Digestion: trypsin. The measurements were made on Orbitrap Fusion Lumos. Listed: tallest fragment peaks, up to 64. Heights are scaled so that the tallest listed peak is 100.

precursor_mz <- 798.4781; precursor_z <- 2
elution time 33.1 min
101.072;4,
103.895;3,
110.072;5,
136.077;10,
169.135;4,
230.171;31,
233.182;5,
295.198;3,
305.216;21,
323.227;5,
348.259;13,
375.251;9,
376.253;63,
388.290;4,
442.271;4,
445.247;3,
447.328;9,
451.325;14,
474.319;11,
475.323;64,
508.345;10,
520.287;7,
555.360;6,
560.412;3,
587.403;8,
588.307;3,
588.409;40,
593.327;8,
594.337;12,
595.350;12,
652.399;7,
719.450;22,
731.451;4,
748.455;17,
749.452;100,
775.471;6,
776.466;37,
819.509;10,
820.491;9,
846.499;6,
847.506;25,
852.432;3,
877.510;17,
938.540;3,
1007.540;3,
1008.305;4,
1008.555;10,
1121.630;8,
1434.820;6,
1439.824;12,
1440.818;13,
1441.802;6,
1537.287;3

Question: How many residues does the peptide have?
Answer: 11 residues in total.

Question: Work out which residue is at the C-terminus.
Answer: Residue: lysine (K).

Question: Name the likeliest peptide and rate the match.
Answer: (tmtpro)-AVIMGAPGSGK(tmtpro)
Confidence: 99%

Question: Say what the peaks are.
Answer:
305.216  whole tag
348.259  a1
376.253  b1
447.328  a2
451.325  y1
475.323  b2
508.345  y2
560.412  a3
588.409  b3
652.399  y4
719.450  b4
749.452  y5
776.466  b5
819.509  a6
820.491  y6
847.506  b6
877.510  y7
1008.555  y8
1121.630  y9

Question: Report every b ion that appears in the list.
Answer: b1, b2, b3, b4, b5 and b6.

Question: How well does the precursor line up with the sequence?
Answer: Taking 798.4754 as the calculated m/z, the error equals +3.4 ppm.